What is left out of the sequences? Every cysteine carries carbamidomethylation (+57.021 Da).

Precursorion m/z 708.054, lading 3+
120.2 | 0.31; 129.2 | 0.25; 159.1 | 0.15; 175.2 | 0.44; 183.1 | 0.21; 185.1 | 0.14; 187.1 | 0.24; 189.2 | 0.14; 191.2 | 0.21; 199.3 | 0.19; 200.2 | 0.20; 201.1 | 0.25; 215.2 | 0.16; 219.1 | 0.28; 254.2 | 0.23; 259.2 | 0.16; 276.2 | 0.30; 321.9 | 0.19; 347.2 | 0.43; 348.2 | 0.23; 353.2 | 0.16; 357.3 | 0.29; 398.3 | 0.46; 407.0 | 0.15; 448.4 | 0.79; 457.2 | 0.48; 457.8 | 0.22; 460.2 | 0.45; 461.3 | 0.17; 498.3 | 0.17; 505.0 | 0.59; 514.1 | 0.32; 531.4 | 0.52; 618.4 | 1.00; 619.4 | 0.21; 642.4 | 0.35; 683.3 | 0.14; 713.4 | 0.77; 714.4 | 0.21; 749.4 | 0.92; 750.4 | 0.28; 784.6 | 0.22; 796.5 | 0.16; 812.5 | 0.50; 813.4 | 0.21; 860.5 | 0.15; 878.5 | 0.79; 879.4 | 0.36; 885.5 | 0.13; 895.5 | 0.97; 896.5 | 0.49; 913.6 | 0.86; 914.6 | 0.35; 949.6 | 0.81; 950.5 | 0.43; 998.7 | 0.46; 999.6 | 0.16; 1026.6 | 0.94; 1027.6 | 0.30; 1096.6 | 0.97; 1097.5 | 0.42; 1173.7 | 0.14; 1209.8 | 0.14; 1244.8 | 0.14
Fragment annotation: [(175.2, "y1"), (276.2, "y2"), (347.2, "y3"), (460.2, "y4"), (531.4, "y5"), (618.4, "y6"), (749.4, "y7"), (878.5, "y8"), (949.6, "y9"), (1096.6, "y10"), (1209.8, "y11"), (398.3, "b3"), (642.4, "b5"), (321.9, "b5^2+"), (713.4, "b6"), (357.3, "b6^2+"), (812.5, "b7"), (407.0, "b7^2+"), (913.6, "b8"), (457.2, "b8^2+"), (1026.6, "b9"), (514.1, "b9^2+"), (1173.7, "b10"), (1244.8, "b11"), (796.5, "b14^2+"), (259.2, "y2-17"), (860.5, "y8-18"), (895.5, "b8-18"), (505.0, "b9-18^2+"), (129.2, "a1"), (885.5, "a8"), (120.2, "immonium F"), (461.3, "y4 13C"), (619.4, "y6 13C"), (714.4, "b6 13C"), (750.4, "y7 13C"), (813.4, "b7 13C"), (879.4, "y8 13C"), (896.5, "b8-18 13C"), (914.6, "b8 13C"), (950.5, "y9 13C"), (1027.6, "b9 13C"), (1097.5, "y10 13C")]
Best match: RLQPFAVTIFAEMSALATR
Estimated probability: 99%
Modifications: none | Molecular formula: C96H156N26O26S | Calculated mass: 2121.1405 Da | Backbone bonds with an ion: 15 of 18 | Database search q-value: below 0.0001 | Protein match: PLP-dependent aminotransferases (MSMEG_5725, A0R470) | Taxon: Mycolicibacterium smegmatis | Measured neutral mass: 2121.140 Da | Stretches of unproven order: R1-Q3, P4-F5

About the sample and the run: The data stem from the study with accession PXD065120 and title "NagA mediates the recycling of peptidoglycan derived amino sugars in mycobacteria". The sample under study is from Mycolicibacterium smegmatis. Experimental condition: material: whole cells; medium: Middlebrook 7H9; time: mid-exponential phase (OD600 0.8); genotype: wild type. The proteins underwent trypsin digestion. Data were collected on Orbitrap Fusion. Fragment masses are of low resolution, good to about 0.5 m/z.